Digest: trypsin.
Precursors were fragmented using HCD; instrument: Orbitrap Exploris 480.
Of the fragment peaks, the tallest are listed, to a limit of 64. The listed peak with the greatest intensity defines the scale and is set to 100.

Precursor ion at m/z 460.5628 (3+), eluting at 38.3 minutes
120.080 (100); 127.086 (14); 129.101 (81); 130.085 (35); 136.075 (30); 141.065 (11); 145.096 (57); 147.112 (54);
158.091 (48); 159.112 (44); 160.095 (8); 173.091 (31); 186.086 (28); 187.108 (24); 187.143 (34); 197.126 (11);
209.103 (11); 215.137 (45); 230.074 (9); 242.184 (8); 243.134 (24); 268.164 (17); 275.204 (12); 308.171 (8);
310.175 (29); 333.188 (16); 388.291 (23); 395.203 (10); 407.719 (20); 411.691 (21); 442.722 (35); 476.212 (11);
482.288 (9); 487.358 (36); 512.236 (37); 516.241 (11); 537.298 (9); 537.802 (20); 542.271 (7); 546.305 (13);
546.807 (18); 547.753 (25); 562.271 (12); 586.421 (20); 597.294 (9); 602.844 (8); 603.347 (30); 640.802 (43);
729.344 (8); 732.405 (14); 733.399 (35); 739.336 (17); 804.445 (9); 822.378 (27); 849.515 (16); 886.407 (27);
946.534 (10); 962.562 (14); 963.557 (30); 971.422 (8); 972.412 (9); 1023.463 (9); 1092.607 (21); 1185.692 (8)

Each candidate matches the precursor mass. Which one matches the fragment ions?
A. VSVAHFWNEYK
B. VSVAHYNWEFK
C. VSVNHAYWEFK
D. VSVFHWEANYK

Candidate A: VSVAHFWNEYK. Matches (b and y ions) = 10 for A, 8 for B, 5 for C and 6 for D.

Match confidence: 99%
Annotated peaks:
| m/z | ion |
|---|---|
| 120.080 | immonium F |
| 129.101 | y(1)-H2O |
| 130.085 | y(1)-NH3 |
| 136.075 | immonium Y |
| 147.112 | y(1) |
| 159.112 | a(2) |
| 187.108 | b(2) |
| 268.164 | b(3)-H2O |
| 308.171 | internal VAH |
| 310.175 | y(2) |
| 395.203 | internal SVAH |
| 512.236 | y(7)^2 |
| 547.753 | y(8)^2 |
| 597.294 | y(9)^2 |
| 640.802 | y(10)^2 |
| 739.336 | y(5) |
| 886.407 | y(6) |
| 1023.463 | y(7) |